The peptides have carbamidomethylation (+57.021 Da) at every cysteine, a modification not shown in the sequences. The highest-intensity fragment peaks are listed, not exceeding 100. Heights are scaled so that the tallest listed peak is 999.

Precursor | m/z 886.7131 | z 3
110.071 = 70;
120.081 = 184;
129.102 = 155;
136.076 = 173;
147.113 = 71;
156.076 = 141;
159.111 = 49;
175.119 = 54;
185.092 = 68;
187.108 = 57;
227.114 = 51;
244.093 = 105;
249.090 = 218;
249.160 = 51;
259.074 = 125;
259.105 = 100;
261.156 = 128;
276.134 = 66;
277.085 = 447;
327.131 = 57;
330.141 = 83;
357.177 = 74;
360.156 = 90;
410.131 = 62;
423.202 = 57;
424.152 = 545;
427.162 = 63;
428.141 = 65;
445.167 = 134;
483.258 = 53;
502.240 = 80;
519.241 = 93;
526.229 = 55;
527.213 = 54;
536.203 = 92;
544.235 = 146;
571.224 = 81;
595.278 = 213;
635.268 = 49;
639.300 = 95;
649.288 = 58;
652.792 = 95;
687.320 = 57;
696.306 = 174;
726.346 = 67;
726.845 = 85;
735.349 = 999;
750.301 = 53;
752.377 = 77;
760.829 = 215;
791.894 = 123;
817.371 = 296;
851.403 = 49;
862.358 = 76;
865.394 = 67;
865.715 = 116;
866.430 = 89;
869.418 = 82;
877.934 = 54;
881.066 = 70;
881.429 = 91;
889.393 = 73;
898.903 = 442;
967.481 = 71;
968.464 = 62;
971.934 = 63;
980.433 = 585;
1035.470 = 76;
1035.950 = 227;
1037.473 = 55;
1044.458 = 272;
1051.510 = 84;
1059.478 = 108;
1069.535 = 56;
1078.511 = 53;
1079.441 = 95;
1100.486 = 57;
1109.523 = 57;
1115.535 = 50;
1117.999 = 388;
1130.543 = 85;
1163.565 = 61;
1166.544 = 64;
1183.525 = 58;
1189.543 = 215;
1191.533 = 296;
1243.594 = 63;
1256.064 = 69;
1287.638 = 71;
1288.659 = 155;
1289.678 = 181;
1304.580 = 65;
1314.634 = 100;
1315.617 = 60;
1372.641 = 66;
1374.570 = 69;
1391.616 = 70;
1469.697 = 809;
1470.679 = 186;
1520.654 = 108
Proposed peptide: M(ox)EFFQYYIESN(deam)GSRPSADEENK
Probability: 99%
Competing matches: n/a
Modified residues: oxidation on M1 and deamidation on N11
Formula: C115H164N28O43S
Precursor mass error: -2.0 ppm
Bond coverage: 15 of 21
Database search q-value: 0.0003
Fragment annotation: y1+ at 147.11 | y2+ at 261.16 | y4+ at 519.24 | y8+ at 889.39 | y11+ at 1189.54 | y11++ at 595.28 | y12+ at 1304.58 | y12++ at 652.79 | y13+ at 1391.62 | y13++ at 696.31 | y14+ at 1520.65 | y14++ at 760.83 | y15++ at 817.37 | y16++ at 898.90 | y17++ at 980.43 | y18++ at 1044.46 | y19++ at 1118.00 | y20++ at 1191.53 | y21++ at 1256.06 | b2+ at 277.09 | b3+ at 424.15 | b4+ at 571.22 | b6+ at 862.36 | y1-H2O+ at 129.10 | y13-NH3+ at 1374.57 | y17-NH3++ at 971.93 | y18-H2O++ at 1035.47 | y18-NH3++ at 1035.95 | b2-H2O+ at 259.07 | b3-CH4SO+ at 360.16 | a2+ at 249.09 | int(PS) at 185.09 | int(EN) at 244.09 | int(FQ) at 276.13 | int(FFQ) at 423.20 | immonium F at 120.08 | immonium Y at 136.08

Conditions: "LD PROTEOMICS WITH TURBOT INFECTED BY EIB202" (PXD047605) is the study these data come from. Sample source (organism): Scophthalmus maximus. Sample details: material: liver lipid droplets; time: 48 hours post-injection; treatment: PBS injection (control). Digestion enzyme: trypsin. Instrument: Q Exactive HF; fragmentation: HCD.